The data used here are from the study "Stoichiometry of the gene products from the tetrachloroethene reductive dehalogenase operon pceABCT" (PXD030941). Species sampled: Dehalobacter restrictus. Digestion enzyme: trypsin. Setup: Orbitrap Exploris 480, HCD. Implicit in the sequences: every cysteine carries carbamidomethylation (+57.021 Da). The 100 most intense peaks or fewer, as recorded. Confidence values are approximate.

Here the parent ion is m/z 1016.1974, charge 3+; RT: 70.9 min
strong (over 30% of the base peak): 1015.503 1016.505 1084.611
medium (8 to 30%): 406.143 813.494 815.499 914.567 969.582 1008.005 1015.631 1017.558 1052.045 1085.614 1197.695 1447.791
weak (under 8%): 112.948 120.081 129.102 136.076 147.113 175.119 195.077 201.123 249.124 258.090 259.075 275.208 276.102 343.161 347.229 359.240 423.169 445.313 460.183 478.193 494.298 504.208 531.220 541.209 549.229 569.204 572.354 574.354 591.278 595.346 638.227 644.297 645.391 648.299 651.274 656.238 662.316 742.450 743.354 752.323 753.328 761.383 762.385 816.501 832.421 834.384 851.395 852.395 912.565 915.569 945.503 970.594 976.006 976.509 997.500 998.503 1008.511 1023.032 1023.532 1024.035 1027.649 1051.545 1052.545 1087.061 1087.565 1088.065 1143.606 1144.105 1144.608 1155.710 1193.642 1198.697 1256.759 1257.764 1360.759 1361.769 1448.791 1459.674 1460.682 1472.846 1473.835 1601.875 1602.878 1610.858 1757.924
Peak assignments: 147.113 -> y1; 275.208 -> y2; 445.313 -> y4; 574.354 -> y5; 645.391 -> y6; 815.499 -> y8; 914.567 -> y9; 1027.649 -> y10; 1155.710 -> y11; 1256.759 -> y12; 1601.875 -> y15; 1023.032 -> y19++; 1051.545 -> y20++; 1087.061 -> y21++; 1143.606 -> y22++; 343.161 -> b4; 591.278 -> b6; 662.316 -> b7; 761.383 -> b8; 945.503 -> b10; 129.102 -> y1-H2O; 120.081 -> Imm-F; 762.385 -> b8 M+1; 816.501 -> y8 M+1; 915.569 -> y9 M+1; 1023.532 -> y19++ M+1; 1024.035 -> y19++ M+2; 1052.045 -> y20++ M+1; 1052.545 -> y20++ M+2; 1087.565 -> y21++ M+1; 1088.065 -> y21++ M+2; 1144.105 -> y22++ M+1; 1144.608 -> y22++ M+2; 1257.764 -> y12 M+1; 1602.878 -> y15 M+1
Putative peptide: IGGDTFAVIAGPCSVESETQIVGIAEAVKK
ID confidence: near certain, 99%
Not ruled out: n/a
Elemental formula: C133H220N34O45S
Calculated mass: 3045.5693 Da
Share of listed intensity explained: 25%
Backbone bonds with an ion: 18 of 29
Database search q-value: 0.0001
From protein: 3-deoxy-7-phosphoheptulonate synthase (aroF, A0A857DH93)
Residues: 90-119
Protein's organism: Dehalobacter restrictus
Stretches of unproven order: I1-D4, T5-F6, P12-V15, E16-E18, G23-I24, A27-V28